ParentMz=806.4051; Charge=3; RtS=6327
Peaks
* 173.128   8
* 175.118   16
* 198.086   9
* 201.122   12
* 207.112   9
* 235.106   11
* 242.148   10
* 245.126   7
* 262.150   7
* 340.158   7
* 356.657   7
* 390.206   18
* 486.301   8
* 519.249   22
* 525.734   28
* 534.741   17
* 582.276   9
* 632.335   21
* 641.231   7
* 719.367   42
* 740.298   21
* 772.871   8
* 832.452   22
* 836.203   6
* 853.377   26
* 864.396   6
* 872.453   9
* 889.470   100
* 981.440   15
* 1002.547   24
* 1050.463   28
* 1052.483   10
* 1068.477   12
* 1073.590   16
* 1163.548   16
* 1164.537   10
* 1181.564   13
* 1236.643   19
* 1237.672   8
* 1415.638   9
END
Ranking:
#1 DLHDC[Carbamidomethyl]VLQSLYAIGLSLEQSR (99%)
Mods: carbamidomethylation on C5
Formula: C104H169N29O35S
Theoretical neutral mass: 2416.2057 Da
Matched intensity: 88%
Bonds covered: 16 of 20
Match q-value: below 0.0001
Protein match: histidine kinase (NITMOv2_0515, A0A0K2G7L0)
Position in protein: 77-97
Protein's organism: Nitrospira moscoviensis
Measured neutral mass: 2416.193 Da
Stretches of unproven order: D1-C5
Fragment ions: y1 175.118, y2 262.150, y3 390.206, y4 519.249, y5 632.335, y6 719.367, y7 832.452, y8 889.470, y9 1002.547, y10 1073.590, y11 1236.643, b5 641.231, b6 740.298, b7 853.377, b8 981.440, b9 1068.477, b9++ 534.741, b10 1181.564, b12 1415.638, y2-NH3 245.126, y8-NH3 872.453, b9-H2O 1050.463, b9-H2O++ 525.734, b10-H2O 1163.548, b10-NH3 1164.537, b10-H2O++ 582.276, a2 201.122, int. YA-CO 207.112, int. YA 235.106, int. LQ 242.148

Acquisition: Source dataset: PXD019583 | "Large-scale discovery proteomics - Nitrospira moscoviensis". Material from Nitrospira moscoviensis was analysed. Recorded for this sample: run type: fraction series; strain: M-1; genome: NZ_CP011801.1; material: cells; medium: NOB mineral salts medium with nitrite; setting: membrane bioreactor, steady state; extract: soluble protein fraction, high pH reversed-phase fractionated; fraction: high pH fraction 8. Proteolysis: trypsin. Source instrument: Q Exactive.